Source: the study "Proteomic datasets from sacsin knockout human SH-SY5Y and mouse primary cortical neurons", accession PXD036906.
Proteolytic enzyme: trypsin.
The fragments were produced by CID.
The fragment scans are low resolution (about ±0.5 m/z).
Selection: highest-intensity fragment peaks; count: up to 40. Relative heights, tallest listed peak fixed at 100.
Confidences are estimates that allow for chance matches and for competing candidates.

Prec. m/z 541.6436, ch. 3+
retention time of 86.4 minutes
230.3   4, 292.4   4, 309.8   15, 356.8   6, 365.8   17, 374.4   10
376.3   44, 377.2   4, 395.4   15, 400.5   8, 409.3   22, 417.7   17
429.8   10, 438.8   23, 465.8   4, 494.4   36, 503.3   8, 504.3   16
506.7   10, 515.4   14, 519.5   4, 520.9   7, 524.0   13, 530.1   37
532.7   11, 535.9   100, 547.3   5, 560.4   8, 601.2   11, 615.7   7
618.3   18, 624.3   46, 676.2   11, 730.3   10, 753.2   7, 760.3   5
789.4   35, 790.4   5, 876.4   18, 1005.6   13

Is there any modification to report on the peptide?
Yes (a TMT 6/10/11-plex tag on the N-terminus and a TMT 6/10/11-plex tag on K10).

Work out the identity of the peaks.
376.3 y1, 504.3 y2, 618.3 y3, 309.8 y3++, 374.4 y4++, 417.7 y5++, 400.5 b2, 547.3 b3, 676.2 b4, 789.4 b5, 395.4 b5++, 876.4 b6, 438.8 b6++, 1005.6 b7, 503.3 b7++, 560.4 b8++, 624.3 b9++, 601.2 y3-NH3, 730.3 y4-NH3, 429.8 b6-H2O++, 494.4 b7-H2O++, 519.5 a3, 535.9 p-H2O+++, 377.2 y1 M+1, 790.4 b5 M+1

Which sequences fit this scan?
(tmt)-IGFEISENQK(tmt) (near certain, 99%)

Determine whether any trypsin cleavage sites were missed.
None present.

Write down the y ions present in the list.
y1, y2, y3, y4 and y5.